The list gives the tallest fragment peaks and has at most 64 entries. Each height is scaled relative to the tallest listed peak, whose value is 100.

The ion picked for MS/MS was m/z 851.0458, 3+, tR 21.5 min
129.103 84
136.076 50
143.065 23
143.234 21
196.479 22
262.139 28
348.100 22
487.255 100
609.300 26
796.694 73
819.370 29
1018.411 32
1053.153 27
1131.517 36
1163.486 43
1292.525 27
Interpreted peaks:
mz,ion
262.139,y_2
487.255,y_4
1163.486,y_10
1292.525,y_11
796.694,y_20^3
1018.411,b_8
1131.517,b_9
129.103,y_1-H2O
136.076,immonium Y
ID: YPEHYAEQLKETSDDEEPQDK
Confidence: good
Theoretical neutral mass: 2550.1034 Da | Precursor mass error: +4.8 ppm | Explained intensity: 73% | Bonds covered: 7 of 20 | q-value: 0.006 | Protein match: Mitochondrial intermembrane space import and assembly protein 40 (MIA40, P36046) | Residues: 344-364 | Protein's organism: Saccharomyces cerevisiae | Order not fixed by the main ion series: P2-Q8, T12-E17, P18-Q19, D20-K21

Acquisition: Sample source (organism): Saccharomyces cerevisiae. Conditions of this sample: material: mitochondria; genotype: fmp40 deletion; method: Orbitrap Exploris 480, DDA positive mode. The enzyme used for digestion was trypsin. Which fragmentation method? HCD.